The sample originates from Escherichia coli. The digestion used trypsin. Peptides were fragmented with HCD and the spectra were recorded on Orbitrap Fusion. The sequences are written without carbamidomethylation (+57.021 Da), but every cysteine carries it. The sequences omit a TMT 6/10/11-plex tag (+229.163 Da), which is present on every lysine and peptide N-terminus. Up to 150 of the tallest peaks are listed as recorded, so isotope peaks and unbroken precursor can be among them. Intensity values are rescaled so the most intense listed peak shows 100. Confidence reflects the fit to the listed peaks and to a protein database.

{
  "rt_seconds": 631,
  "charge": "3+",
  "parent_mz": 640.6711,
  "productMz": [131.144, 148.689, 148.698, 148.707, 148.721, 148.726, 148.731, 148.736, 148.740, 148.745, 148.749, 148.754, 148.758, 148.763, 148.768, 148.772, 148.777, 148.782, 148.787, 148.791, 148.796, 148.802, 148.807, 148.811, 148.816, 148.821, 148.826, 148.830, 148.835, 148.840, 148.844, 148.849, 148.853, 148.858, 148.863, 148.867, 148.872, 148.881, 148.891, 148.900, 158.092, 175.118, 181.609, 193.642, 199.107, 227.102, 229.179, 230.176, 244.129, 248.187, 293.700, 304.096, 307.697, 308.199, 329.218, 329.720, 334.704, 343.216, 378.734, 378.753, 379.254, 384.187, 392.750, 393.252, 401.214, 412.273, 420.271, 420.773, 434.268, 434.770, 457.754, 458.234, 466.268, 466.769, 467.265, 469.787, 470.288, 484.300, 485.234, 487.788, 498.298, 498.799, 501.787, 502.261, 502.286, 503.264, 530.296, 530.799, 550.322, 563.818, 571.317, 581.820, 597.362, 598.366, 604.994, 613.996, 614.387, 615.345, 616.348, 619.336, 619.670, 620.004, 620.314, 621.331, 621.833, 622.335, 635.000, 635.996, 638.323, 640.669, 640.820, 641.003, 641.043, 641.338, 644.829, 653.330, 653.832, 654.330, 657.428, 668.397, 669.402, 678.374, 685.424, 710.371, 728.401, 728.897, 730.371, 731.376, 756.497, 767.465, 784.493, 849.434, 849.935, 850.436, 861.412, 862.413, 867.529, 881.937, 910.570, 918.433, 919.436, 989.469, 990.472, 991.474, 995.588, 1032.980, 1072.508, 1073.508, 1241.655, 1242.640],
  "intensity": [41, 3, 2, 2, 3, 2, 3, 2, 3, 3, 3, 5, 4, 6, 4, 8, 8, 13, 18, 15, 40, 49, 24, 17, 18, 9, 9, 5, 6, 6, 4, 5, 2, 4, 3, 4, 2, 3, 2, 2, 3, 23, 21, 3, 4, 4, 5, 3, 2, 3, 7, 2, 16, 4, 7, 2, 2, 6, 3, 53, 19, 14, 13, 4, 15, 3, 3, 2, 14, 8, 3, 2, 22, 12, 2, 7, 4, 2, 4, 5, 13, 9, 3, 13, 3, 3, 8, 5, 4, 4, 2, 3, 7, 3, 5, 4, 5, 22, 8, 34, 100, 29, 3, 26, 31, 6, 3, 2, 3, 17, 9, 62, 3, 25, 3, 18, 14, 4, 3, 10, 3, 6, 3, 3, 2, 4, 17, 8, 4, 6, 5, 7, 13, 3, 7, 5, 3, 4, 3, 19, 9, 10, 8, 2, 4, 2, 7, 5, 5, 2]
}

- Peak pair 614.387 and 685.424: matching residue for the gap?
  The spacing of 71.037 matches alanine (A), whose residue mass is 71.037.

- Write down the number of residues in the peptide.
  15 amino acid residues.

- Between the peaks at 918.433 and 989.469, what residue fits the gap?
  They sit 71.036 apart, and that matches alanine (A) (residue mass 71.037).

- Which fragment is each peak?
  175.118	y1 +R
401.214	y3 +PE
502.261	y4 +T
615.345	y5 +I
730.371	y6 +D
861.412	y7 +M
918.433	y8 +G
989.469	y9 +A
193.642	b1²⁺ +R
614.387	b3 +VE
307.697	b3²⁺
685.424	b4 +A
343.216	b4²⁺
784.493	b5 +V
392.750	b5²⁺
466.268	b6²⁺ +M(+15.99)
501.787	b7²⁺ +A
530.296	b8²⁺ +G
653.330	b10²⁺ +MD
158.092	y1-NH3
384.187	y3-NH3
485.234	y4-NH3
1072.508	y10-CH4SO
597.362	b3-NH3
668.397	b4-NH3
334.704	b4-NH3²⁺
767.465	b5-NH3
867.529	b6-CH4SO
457.754	b6-NH3²⁺
995.588	b8-CH4SO
1241.655	b10-CH4SO
644.829	b10-NH3²⁺
657.428	a4
756.497	a5
619.336	precursor-CH4SO³⁺
635.000	precursor-NH3³⁺
640.669	precursor³⁺
304.096	int GMD
131.144	tag reporter
308.199	b3²⁺ isotope
393.252	b5²⁺ isotope
466.769	b6²⁺ isotope
502.286	b7²⁺ isotope
503.264	y4 isotope
530.799	b8²⁺ isotope
598.366	b3-NH3 isotope
616.348	y5 isotope
653.832	b10²⁺ isotope
654.330	b10²⁺ 2nd isotope
669.402	b4-NH3 isotope
731.376	y6 isotope
862.413	y7 isotope
919.436	y8 isotope
990.472	y9 isotope
991.474	y9 2nd isotope
1073.508	y10-CH4SO isotope

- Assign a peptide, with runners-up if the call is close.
  1) RVEAVM(+15.99)AGMDITPER: 99%